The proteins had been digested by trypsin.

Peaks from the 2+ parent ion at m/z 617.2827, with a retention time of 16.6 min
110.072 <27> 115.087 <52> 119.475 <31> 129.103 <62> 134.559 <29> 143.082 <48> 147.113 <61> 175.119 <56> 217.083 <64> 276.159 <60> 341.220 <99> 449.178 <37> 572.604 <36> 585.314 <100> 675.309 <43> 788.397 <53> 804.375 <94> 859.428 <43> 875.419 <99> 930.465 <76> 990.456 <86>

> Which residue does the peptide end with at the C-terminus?
K = lysine.

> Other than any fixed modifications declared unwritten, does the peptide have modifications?
No, nothing to report.

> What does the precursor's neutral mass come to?
1232.551 Da, obtained as 2 × (m/z − 1.00728).

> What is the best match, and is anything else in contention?
AATDAGDDAGIEK, probability 0.99

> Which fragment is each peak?
147.113 y1 | 276.159 y2 | 804.375 y8 | 875.419 y9 | 990.456 y10 | 143.082 b2 | 129.103 y1-H2O | 115.087 a2

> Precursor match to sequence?
With a calculated m/z of 617.2833, the error comes to -1.0 ppm.

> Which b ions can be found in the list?
b2.

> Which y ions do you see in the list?
y1, y2, y8, y9 and y10.

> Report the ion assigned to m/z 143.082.
m/z 143.082 is b2: the first 2 residues (AA), charge 1+.